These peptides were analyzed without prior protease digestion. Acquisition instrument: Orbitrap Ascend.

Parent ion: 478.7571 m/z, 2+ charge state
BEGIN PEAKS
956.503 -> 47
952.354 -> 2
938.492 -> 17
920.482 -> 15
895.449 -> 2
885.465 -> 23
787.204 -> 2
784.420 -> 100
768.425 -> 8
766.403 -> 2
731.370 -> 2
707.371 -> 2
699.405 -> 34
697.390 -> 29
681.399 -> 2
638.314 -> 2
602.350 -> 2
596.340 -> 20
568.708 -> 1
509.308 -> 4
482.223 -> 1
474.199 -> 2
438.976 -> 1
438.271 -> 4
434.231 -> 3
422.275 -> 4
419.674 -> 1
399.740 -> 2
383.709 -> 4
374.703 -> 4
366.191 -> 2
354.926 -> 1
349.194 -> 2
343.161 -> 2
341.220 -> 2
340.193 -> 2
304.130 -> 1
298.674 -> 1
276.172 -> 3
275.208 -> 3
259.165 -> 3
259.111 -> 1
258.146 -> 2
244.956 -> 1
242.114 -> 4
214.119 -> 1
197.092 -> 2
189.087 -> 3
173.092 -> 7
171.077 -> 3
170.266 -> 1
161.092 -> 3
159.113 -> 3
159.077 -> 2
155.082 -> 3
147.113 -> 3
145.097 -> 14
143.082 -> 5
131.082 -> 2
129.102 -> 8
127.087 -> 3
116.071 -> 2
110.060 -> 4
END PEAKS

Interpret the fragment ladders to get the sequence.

For the precursor at m/z 478.7571 in charge state 2+, the neutral mass is 955.500 Da.

Starting from water plus a proton (19.018), the y series reads from the C-terminus:
y1 147.113: +128.095 = K
y2 275.208: +128.095 = K
y3 422.275: +147.067 = F
y4 509.308: +87.033 = S
y5 596.340: +87.032 = S
y6 697.390: +101.050 = T
y7 784.420: +87.030 = S
y8 885.465: +101.045 = T
Delta (MH+ - last y): 71.04 = A

ATSTSSFKK matches; calculated mass 955.497 Da.

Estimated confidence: very high, 99%
Peak identities: y1 (147.113), y2 (275.208), y3 (422.275), y4 (509.308), y5 (596.340), y5++ (298.674), y6 (697.390), y6++ (349.194), y7 (784.420), y8 (885.465), b2 (173.092), y1-H2O (129.102), y6-H2O++ (340.193), y7-H2O (766.403), y7-H2O++ (383.709), y8-H2O++ (434.231), b2-H2O (155.082), b3-H2O (242.114), b4-H2O (343.161), a2 (145.097), precursor (956.503), TS-CO internal (161.092), TS-H2O internal (171.077), TS internal (189.087), FK internal (276.172)